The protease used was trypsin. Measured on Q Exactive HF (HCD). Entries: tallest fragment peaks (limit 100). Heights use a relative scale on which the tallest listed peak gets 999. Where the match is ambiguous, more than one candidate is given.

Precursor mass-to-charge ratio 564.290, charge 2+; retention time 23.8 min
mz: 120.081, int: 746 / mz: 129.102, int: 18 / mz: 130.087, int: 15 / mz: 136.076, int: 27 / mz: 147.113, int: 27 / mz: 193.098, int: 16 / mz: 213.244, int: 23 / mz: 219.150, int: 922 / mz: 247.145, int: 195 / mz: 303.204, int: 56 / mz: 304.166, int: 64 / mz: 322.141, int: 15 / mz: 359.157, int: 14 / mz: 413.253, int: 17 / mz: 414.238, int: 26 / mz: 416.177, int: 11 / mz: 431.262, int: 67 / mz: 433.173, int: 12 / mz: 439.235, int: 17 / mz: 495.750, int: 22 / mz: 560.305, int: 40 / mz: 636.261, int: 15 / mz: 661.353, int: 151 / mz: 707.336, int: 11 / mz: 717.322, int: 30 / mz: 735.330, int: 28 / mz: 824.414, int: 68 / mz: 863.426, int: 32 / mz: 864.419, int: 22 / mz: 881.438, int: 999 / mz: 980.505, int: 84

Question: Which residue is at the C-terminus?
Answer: K = lysine.

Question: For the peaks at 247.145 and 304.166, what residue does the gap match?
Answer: Observed 57.021, residue mass 57.021, matched to glycine (G).

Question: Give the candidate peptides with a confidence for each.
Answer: FVGYTEQGVK
Confidence: near certain

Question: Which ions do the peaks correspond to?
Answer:
120.081 immonium F
129.102 y1-H2O
130.087 y1-NH3
136.076 immonium Y
147.113 y1
219.150 a2
247.145 b2
303.204 y3
304.166 b3
322.141 internal GYT
359.157 internal TEQ
413.253 y4-H2O
414.238 y4-NH3
416.177 internal TEQG
431.262 y4
560.305 y5
661.353 y6
824.414 y7
863.426 y8-H2O
864.419 y8-NH3
881.438 y8
980.505 y9